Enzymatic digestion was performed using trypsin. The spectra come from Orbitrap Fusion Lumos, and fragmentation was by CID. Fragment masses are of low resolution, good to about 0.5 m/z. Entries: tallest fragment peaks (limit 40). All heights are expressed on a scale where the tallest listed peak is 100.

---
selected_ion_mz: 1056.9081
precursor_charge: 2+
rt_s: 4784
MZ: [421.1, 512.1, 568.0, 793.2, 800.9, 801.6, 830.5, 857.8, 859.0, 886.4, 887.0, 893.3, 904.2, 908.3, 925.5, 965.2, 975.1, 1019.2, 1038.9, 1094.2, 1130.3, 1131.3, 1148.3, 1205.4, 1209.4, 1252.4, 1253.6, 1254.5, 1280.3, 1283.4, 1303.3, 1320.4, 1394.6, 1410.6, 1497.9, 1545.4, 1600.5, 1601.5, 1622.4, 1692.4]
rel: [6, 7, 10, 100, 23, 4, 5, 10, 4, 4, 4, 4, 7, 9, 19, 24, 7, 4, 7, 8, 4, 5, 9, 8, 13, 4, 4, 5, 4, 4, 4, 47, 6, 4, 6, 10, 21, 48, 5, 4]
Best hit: YVC(+125.05)C(+125.05)NADEGDPGAFMDR (confidence 99%)
Error: -0.3 ppm | Share of listed intensity explained: 64% | Bond coverage: 11 of 16 | Measured neutral mass: 2111.802 Da
Peaks accounted for: {"y3 +MDR": 421.1, "y4 +F": 568.0, "y7 +PGA": 793.2, "y8 +D": 908.3, "y9 +G": 965.2, "y10 +E": 1094.2, "y11 +D": 1209.4, "y12 +A": 1280.3, "y13 +N": 1394.6, "y14 +C(+125.05)": 1622.4, "y15++ +C(+125.05)": 925.5, "b6": 904.2, "b7 +D": 1019.2, "b8 +E": 1148.3, "b9 +G": 1205.4, "b10 +D": 1320.4, "b13 +PGA": 1545.4, "b14 +F": 1692.4, "b8-H2O": 1130.3, "b8-NH3": 1131.3, "b10-NH3": 1303.3}